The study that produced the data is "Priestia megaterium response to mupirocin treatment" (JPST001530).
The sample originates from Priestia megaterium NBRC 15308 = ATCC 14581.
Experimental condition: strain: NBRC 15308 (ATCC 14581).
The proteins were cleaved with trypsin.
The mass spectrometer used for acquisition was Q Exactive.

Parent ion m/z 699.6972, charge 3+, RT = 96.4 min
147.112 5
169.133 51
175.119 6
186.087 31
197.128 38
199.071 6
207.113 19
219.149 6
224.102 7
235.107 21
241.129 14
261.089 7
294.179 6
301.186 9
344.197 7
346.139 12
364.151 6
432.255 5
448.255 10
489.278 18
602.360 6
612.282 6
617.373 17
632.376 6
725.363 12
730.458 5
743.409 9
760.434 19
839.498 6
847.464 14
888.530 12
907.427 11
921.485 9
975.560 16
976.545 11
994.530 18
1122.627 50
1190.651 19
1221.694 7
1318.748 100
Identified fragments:
ion	m/z
y1 +K	147.112
y6	617.373
y7 +L	730.458
y9 +GT	888.530
y10 +S	975.560
y11 +F	1122.627
y12 +V	1221.694
y13 +P	1318.748
b3 +GGA	186.087
FVP internal	344.197
ESF-H2O internal	346.139
ESF internal	364.151
Candidate: GGAMESFVPVFSGTLGSLGRK
How sure: 90%
Competing matches: none
Mods: none | Elemental formula: C93H149N25O28S | Precursor error: -1.3 ppm | Bonds covered: 9 of 20 | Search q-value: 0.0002 | Source protein: NADH dehydrogenase-like protein yjlD (yjlD, A0A0B6APD9) | Precursor neutral mass: 2096.070 Da | Order taken from the database: G1-A3, M4-V8, G13-T14, G16-R20
Likely interfering peptide: KLGAAGVLEVGNNIQAIFGPK (3+, m/z 699.40): y3 301.186, y4 448.255, y6 632.376, y7 760.434, b9 839.498